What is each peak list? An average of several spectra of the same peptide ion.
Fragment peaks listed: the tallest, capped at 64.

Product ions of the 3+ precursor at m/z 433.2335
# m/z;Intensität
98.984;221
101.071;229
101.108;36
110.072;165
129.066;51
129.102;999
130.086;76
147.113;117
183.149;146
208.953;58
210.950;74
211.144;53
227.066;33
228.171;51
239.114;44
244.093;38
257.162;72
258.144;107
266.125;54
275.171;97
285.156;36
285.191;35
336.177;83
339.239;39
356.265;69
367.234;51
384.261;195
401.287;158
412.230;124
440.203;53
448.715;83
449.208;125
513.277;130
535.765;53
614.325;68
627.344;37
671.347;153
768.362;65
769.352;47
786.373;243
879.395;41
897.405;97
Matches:
#1 KVGVQN(+0.98)GTTHQK (prob. 99%)
Explained intensity: 80%; Backbone bonds with an ion: 10 of 11; Protein match: Putative ABC transporter arginine-binding protein 2 (artI, P30859); Residues: 128-139
Peak identities: y1+ 147.113 | y2+ 275.171 | y3+ 412.230 | y4+ 513.277 | y5+ 614.325 | y6+ 671.347 | y6++ 336.177 | y7+ 786.373 | y10++ 535.765 | b2+ 228.171 | b3+ 285.191 | b4+ 384.261 | b6+ 627.344 | y1-H2O+ 129.102 | y1-NH3+ 130.086 | y2-H2O+ 257.162 | y2-NH3+ 258.144 | y7-NH3+ 769.352 | y8-NH3+ 897.405 | y8-H2O++ 448.715 | y8-NH3++ 449.208 | b2-NH3+ 211.144 | b4-NH3+ 367.234 | a1+ 101.108 | a4+ 356.265 | int. TH 239.114 | int. QN(+0.98) 244.093 | int. HQ 266.125 | int. GVQ 285.156 | immonium Q 101.071 | immonium H 110.072

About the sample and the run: Organism: Escherichia coli. Fragmentation technique: HCD.